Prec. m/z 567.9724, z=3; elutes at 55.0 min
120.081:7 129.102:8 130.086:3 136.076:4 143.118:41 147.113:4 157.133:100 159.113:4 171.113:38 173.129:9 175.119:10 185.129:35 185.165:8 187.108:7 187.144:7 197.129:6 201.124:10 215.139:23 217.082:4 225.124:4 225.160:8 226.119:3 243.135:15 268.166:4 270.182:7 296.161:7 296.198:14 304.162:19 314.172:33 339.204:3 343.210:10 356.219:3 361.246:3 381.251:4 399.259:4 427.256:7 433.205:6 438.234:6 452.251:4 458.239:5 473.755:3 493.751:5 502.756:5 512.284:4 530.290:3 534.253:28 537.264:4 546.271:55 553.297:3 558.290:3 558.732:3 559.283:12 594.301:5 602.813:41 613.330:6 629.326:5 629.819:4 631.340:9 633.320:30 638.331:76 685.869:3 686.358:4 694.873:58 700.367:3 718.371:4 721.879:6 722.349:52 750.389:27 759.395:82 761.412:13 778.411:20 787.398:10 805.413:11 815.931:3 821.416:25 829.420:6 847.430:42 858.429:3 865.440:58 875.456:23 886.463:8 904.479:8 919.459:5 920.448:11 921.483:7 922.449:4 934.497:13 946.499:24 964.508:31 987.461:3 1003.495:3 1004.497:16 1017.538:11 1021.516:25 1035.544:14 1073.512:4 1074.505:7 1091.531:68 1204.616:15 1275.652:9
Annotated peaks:
m/z 175.119: y1 +R
m/z 304.162: y2 +E
m/z 433.205: y3 +E
m/z 534.253: y4 +T
m/z 633.320: y5 +V
m/z 761.412: y6 +K
m/z 875.456: y7 +N
m/z 438.234: y7(2+)
m/z 1004.497: y8 +E
m/z 502.756: y8(2+)
m/z 1091.531: y9 +S
m/z 546.271: y9(2+)
m/z 1204.616: y10 +I
m/z 602.813: y10(2+)
m/z 1275.652: y11 +A
m/z 638.331: y11(2+)
m/z 694.873: y12(2+) +L
m/z 759.395: y13(2+) +E
m/z 815.931: y14(2+) +L
m/z 185.129: b2 +AL
m/z 314.172: b3 +E
m/z 427.256: b4 +L
m/z 858.429: y7-NH3
m/z 493.751: y8-H2O(2+)
m/z 1074.505: y9-NH3
m/z 537.264: y9-H2O(2+)
m/z 594.301: y10-NH3(2+)
m/z 629.326: y11-H2O(2+)
m/z 629.819: y11-NH3(2+)
m/z 685.869: y12-H2O(2+)
m/z 686.358: y12-NH3(2+)
m/z 750.389: y13-H2O(2+)
m/z 296.161: b3-H2O
m/z 157.133: a2
m/z 399.259: a4
m/z 173.129: int(IS-CO)
m/z 201.124: int(IS)
m/z 215.139: int(LE-CO)
m/z 217.082: int(SE)
m/z 225.124: int(LE-H2O)
m/z 243.135: int(LE)
m/z 356.219: int(LEL)
Candidates, best first:
- ALELAISENKVTEER (almost certain)
Formula: C72H124N20O27
Precursor mass error: +0.5 ppm
Cleavages seen: 14 of 14
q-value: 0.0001
Neutral mass: 1700.895 Da

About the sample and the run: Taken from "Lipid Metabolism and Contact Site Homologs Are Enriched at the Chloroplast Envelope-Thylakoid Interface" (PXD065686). The biological material was derived from Lathyrus oleraceus. The sample: material: chloroplast membrane fraction; extract: sucrose gradient membrane fraction, in-gel tryptic digest. The proteins had been digested by trypsin. Acquired on Orbitrap Eclipse.